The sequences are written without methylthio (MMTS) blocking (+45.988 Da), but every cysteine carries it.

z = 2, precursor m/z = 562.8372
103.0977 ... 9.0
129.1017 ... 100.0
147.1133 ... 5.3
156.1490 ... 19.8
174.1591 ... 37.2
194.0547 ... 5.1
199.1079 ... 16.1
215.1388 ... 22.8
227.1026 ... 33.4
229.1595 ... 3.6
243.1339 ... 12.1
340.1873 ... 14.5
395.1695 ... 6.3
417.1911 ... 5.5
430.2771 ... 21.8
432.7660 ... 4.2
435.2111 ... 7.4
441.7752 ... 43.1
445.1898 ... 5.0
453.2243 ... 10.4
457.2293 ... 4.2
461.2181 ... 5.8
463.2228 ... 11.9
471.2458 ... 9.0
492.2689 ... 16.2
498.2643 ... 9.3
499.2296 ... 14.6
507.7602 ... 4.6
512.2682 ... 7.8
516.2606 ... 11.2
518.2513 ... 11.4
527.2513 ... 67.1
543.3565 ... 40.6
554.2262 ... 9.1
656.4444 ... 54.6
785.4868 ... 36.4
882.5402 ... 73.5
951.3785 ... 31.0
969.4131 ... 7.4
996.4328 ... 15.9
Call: LEPEIIAALR (99%)
PTMs: none
Molecular formula: C51H89N13O15
Mass error: -0.2 ppm
Intensity explained: 39%
Bonds covered: 5 of 9
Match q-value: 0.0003
Organism: Saccharomyces cerevisiae
Neutral mass: 1123.660 Da
Stretches of unproven order: L1-E2, A7-R10
Assignments:
| m/z | ion |
|---|---|
| 215.1388 | a2+ |
| 243.1339 | b2+ |
| 340.1873 | b3+ |
| 430.2771 | y4+ |
| 432.7660 | y8-H2O++ |
| 441.7752 | y8++ |
| 543.3565 | y5+ |
| 656.4444 | y6+ |
| 785.4868 | y7+ |
| 882.5402 | y8+ |

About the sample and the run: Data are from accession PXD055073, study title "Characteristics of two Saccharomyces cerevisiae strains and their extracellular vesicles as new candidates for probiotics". Material from Saccharomyces cerevisiae was analysed. Experimental condition: material: extracellular vesicles. Proteins were proteolysed with trypsin. Recorded on Q Exactive.